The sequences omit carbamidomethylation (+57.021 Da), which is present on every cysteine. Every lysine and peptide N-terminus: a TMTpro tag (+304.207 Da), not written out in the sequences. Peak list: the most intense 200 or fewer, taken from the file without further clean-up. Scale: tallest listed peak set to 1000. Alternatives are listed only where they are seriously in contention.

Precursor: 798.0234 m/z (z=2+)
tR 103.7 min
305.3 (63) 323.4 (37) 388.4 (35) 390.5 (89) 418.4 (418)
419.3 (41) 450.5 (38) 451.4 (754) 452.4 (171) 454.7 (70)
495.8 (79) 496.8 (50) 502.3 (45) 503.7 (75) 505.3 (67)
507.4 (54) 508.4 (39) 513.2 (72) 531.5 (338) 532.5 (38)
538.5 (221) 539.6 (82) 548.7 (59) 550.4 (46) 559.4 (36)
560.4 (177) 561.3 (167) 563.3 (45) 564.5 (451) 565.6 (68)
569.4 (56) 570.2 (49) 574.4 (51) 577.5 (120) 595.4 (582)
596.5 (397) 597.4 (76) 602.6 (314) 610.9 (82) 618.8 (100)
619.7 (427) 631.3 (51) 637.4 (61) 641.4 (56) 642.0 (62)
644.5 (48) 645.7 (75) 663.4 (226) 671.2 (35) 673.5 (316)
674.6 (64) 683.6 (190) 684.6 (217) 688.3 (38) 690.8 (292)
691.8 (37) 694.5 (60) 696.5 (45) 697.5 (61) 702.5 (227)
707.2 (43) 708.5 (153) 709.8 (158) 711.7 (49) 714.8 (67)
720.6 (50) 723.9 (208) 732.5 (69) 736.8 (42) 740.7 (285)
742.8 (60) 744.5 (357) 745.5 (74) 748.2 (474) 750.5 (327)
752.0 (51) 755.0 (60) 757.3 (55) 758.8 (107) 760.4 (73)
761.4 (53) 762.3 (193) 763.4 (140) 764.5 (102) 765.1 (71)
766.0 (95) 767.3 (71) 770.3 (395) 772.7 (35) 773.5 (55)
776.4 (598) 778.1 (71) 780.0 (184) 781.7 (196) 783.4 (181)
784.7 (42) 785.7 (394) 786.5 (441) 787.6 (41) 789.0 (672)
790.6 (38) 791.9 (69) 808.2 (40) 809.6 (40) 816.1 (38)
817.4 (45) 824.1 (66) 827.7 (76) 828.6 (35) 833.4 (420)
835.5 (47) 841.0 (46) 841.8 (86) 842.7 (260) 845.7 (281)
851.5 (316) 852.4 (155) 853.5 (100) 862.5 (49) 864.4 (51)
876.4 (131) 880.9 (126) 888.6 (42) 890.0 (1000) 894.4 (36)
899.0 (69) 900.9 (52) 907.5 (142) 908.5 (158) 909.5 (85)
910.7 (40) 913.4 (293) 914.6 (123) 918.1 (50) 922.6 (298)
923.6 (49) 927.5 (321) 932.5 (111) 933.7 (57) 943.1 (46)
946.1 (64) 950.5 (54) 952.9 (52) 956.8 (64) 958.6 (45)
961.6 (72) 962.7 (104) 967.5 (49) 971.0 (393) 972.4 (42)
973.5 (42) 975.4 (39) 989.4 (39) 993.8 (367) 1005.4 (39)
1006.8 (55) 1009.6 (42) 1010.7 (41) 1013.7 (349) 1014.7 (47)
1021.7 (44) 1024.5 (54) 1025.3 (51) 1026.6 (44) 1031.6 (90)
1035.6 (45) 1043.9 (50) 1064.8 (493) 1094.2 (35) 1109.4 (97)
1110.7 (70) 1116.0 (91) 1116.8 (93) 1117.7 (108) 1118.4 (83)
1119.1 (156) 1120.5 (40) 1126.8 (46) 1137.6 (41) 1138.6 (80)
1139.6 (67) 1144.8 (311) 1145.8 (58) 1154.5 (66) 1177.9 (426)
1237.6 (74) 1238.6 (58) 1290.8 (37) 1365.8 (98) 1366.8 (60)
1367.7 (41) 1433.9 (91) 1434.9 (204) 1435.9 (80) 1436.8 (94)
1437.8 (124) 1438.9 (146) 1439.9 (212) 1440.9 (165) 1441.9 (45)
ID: LIAAATSVLK
Estimated confidence: 99%
Mods: only the fixed ones
Molecular formula: C61[13C]14H133N13[15N]4O19
Calculated monoisotopic mass: 1594.0315 Da
Backbone bonds with an ion: 9 of 9
Neutral mass: 1594.032 Da
Stretches of unproven order: none
Peaks accounted for: 451.4 is y1, 564.5 is y2, 663.4 is y3, 750.5 is y4, 851.5 is y5, 922.6 is y6, 993.8 is y7, 1064.8 is y8, 1177.9 is y9, 418.4 is b1, 531.5 is b2, 602.6 is b3, 673.5 is b4, 744.5 is b5, 845.7 is b6, 932.5 is b7, 1031.6 is b8, 1144.8 is b9, 1013.7 is b8-H2O, 1126.8 is b9-H2O, 390.5 is a1, 789.0 is prec-H2O^2, 419.3 is b1 M+1, 452.4 is y1 M+1, 532.5 is b2 M+1, 565.6 is y2 M+1, 674.6 is b4 M+1, 745.5 is b5 M+1, 852.4 is y5 M+1, 923.6 is y6 M+1, 1014.7 is b8-H2O M+1, 1145.8 is b9 M+1

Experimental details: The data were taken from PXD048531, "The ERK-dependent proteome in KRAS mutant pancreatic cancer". Derived from Homo sapiens. Recorded for this sample: material: cultured cells; health: pancreatic ductal adenocarcinoma (KRAS mutant); extract: total peptides (global proteome); multiplexed conditions: SCH772984 1 uM vs vehicle (DMSO), 1 h and 24 h; fraction: 16. The digest was prepared with trypsin. Measured on Orbitrap Fusion Lumos (CID). MS2 resolution: low (0.5 m/z tolerance).